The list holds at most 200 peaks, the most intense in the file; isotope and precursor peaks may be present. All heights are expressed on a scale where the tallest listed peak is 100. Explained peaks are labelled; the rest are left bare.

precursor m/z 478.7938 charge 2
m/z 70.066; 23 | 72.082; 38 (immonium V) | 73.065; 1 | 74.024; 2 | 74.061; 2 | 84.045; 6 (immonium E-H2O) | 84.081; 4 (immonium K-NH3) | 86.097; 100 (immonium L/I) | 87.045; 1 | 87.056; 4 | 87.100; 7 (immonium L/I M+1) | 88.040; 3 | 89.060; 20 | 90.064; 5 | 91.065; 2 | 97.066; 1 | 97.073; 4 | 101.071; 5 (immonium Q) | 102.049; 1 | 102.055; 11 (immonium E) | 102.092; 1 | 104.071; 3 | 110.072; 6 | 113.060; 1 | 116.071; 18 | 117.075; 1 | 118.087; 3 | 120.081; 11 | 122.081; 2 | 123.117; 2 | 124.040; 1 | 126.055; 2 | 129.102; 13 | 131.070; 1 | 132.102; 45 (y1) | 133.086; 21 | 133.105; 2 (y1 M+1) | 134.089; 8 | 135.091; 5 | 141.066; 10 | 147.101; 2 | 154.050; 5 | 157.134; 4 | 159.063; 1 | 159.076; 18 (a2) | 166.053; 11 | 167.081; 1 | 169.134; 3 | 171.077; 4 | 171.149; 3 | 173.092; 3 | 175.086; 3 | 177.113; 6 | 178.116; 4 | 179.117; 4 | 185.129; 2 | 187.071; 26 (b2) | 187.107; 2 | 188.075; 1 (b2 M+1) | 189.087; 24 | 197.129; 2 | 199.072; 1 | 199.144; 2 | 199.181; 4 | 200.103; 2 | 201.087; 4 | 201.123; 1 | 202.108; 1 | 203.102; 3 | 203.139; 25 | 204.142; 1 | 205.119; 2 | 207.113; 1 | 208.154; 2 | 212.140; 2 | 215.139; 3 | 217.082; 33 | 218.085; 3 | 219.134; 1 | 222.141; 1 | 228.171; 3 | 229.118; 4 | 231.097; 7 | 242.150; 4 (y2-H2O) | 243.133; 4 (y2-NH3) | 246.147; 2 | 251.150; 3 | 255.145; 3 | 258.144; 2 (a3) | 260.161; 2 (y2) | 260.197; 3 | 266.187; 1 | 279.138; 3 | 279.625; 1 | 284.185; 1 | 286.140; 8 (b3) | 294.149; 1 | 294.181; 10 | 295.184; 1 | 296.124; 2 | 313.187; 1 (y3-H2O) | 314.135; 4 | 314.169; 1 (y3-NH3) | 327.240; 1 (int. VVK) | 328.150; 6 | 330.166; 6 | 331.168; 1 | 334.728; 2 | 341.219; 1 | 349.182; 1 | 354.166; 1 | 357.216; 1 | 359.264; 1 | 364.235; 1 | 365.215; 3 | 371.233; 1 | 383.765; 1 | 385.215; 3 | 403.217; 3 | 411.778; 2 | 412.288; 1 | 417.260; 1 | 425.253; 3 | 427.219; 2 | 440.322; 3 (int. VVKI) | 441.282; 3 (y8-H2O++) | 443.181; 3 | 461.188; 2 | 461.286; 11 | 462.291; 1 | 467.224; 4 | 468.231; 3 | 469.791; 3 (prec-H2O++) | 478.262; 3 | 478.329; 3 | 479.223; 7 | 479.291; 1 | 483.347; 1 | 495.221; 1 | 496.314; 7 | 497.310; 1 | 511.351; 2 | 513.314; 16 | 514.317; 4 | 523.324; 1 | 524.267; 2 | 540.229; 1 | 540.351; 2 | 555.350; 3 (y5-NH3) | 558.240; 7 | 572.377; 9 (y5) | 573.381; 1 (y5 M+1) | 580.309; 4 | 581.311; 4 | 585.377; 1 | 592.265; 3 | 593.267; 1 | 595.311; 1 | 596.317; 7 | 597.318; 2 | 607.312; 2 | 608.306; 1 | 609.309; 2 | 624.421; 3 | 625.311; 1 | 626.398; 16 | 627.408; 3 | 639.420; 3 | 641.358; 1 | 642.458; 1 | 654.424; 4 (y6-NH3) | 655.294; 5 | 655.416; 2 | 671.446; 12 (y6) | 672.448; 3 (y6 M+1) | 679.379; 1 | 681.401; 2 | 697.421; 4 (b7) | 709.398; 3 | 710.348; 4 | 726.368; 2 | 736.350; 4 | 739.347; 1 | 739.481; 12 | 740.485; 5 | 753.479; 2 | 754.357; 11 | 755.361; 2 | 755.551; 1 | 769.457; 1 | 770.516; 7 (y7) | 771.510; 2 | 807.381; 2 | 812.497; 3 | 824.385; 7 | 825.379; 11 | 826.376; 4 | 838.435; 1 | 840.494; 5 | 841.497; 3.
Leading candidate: GEVVKIAQL
Probability: 99%
Modified residues: none; Chemical formula: C43H77N11O13; Mass error: +2.9 ppm; Intensity explained: 33%; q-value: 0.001; Source protein: E1A-binding protein p400 (EP400, Q96L91); Precursor neutral mass: 955.573 Da
Probable second peptide in the scan: TETEPPVAL (2+), giving y2 at 203.14, b2 at 231.10, b4 at 461.19, y5 at 496.31, b5 at 558.24, b6 at 655.29

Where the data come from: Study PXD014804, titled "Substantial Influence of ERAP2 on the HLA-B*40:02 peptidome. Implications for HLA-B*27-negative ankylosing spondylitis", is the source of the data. The sample was prepared from Homo sapiens. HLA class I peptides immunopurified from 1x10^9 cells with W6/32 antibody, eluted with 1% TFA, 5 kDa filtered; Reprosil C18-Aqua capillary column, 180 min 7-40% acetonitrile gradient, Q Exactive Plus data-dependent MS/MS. Recorded for this sample: strain: HMy2.C1R transfected with HLA-B*40:02; material: B lymphoblastoid cells; extract: HLA class I-bound peptides (W6/32 immunoaffinity, acid elution). Digestion protocol: none (no protease). Peptide fragmentation: HCD.